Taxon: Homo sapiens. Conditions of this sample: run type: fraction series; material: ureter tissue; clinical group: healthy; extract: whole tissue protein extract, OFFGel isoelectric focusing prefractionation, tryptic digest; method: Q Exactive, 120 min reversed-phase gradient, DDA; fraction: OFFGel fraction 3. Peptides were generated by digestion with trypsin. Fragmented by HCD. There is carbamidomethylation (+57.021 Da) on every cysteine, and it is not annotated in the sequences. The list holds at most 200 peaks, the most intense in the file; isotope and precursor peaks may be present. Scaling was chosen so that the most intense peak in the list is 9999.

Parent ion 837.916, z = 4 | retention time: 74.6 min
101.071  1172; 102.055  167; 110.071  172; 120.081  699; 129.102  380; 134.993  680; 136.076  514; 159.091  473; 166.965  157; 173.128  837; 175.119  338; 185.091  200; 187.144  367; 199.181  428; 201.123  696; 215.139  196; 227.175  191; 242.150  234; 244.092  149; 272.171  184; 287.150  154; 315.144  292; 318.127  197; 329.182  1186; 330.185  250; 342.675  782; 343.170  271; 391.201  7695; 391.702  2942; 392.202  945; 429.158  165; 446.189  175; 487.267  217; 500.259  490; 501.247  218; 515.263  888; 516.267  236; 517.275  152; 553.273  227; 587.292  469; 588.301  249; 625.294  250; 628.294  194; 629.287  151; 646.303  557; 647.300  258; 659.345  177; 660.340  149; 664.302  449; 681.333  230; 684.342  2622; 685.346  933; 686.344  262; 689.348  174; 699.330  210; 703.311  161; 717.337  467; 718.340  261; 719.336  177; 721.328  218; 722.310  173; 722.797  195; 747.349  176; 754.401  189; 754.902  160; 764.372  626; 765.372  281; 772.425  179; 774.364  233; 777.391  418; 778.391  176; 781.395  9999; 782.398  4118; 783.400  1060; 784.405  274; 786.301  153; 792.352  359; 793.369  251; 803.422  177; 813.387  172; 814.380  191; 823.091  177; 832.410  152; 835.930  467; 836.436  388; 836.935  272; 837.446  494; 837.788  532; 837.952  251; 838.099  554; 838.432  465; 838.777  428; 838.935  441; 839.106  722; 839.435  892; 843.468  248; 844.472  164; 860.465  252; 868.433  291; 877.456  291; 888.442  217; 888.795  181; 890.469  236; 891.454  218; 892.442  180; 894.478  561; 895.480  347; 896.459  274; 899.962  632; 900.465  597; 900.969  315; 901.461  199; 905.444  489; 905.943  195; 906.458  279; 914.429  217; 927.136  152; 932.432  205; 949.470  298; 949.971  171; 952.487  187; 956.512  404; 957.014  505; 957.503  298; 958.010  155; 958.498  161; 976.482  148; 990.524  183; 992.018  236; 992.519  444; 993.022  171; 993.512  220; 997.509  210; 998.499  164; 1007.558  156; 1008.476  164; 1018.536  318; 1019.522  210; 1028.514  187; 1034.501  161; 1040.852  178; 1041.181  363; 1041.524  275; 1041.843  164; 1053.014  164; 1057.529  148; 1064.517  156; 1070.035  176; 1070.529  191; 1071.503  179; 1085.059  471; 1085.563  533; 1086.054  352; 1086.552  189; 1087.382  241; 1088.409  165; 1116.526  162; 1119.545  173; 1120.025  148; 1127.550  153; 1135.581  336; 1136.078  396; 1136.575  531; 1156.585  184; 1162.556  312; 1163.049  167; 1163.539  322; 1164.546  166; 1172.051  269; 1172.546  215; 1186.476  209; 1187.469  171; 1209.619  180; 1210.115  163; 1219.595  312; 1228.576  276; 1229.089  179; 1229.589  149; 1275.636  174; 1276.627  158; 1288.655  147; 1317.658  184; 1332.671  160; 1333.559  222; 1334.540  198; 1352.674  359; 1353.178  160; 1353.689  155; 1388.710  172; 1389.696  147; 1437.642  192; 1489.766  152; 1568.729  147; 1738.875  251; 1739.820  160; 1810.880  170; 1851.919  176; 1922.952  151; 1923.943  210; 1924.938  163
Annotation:
781.395  y7
391.201  y7(2+)
782.398  y7+i
391.702  y7(2+)+i
684.342  y6
329.182  b3
101.071  immonium Q
783.400  y7+2i
392.202  y7(2+)+2i
685.346  y6+i
515.263  b4
173.128  a2
342.675  y6(2+)
120.081  immonium F
201.123  b2
899.962  y15(2+)
764.372  y7-17
900.465  y15(2+)+i
894.478  y8
646.303  b5
1085.563  y19(2+)+i
1136.575  y20(2+)+2i
136.076  immonium Y
957.014  y16(2+)+i
500.259  y4
159.091  immonium W
1085.059  y19(2+)
587.292  y5
835.930  y14(2+)
717.337  b6
992.519  y17(2+)+i
199.181  internal LL-28
956.512  y16(2+)
1136.078  y20(2+)+i
836.436  y14(2+)+i
895.480  y8+i
175.119  y1
1135.581  y20(2+)
900.969  y15(2+)+2i
315.144  internal QW
877.456  y8-17
765.372  y7-17+i
784.405  y7+3i
836.935  y14(2+)+2i
686.344  y6+2i
718.340  b6+i
647.300  b5+i
330.185  b3+i
588.301  y5+i
516.267  b4+i
992.018  y17(2+)
242.150  internal LQ
774.364  b7
891.454  y15-17(2+)
914.429  b9-18
487.267  a4
699.330  b6-18
932.432  b9
185.091  internal PS
318.127  internal WM
628.294  b5-18
1437.642  b14
227.175  internal LL
754.401  y13(2+)
990.524  y9-17
446.189  internal QWM
689.348  a6
1275.636  b23-18(2+)
993.022  y17(2+)+2i
102.055  immonium E
754.902  y13(2+)+i
1007.558  y9
287.150  internal QW-28
1489.766  y13-18
517.275  b4+2i
244.092  internal DQ
Sequence: SLQWMAGGTFTGEALQYTRDQLLPPSPNNR
Estimated probability: 99%
Other possibilities: none
Mods: none
Theoretical neutral mass: 3347.6357 Da
Backbone bonds with an ion: 21 of 29
Protein: Collagen alpha-1(VI) chain (COL6A1, P12109)